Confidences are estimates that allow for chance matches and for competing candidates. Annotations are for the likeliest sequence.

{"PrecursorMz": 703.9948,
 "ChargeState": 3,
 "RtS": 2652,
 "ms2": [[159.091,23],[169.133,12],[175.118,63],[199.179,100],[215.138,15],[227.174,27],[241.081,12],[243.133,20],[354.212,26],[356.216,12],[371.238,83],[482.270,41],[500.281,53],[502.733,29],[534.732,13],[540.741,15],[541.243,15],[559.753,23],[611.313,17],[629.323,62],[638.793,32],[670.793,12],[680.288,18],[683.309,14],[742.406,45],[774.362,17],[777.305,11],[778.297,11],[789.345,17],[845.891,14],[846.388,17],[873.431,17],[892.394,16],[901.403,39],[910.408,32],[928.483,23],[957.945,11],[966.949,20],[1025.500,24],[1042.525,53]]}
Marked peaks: y_1 at 175.12, y_3 at 371.24, y_4 at 500.28, y_5 at 629.32, y_6 at 742.41, y_7 at 928.48, y_8 at 1042.53, b_2 at 227.17, b_3 at 356.22, y_3-17 at 354.21, y_4-18 at 482.27, y_5-18 at 611.31, y_8-17 at 1025.50, a_2 at 199.18, int IE-28 at 215.14, int IE at 243.13, immonium W at 159.09
Possible identities:
* IIELM(+15.99)EAVDNWIEEPVR, carrying a calcium ion in place of two protons (+37.947 Da) at an undetermined site	probable, 90%
From protein: Elongation factor Tu (tuf, A5FIJ9)
Residues: 189-205
Precursor neutral mass: 2108.963 Da

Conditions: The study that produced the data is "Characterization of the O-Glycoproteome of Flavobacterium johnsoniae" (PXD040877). The sample comes from Flavobacterium johnsoniae UW101. Cells fractionated into membrane, soluble and culture fluid; SDS-PAGE, 12 gel bands excised, in-gel trypsin digestion; label-free LC-MS/MS on Orbitrap Fusion Lumos. Sample conditions: strain: UW101; material: soluble fraction; extract: SDS-PAGE gel bands, trypsin digest. Protease used: trypsin. The mass spectrometer used for acquisition was Orbitrap Fusion Lumos.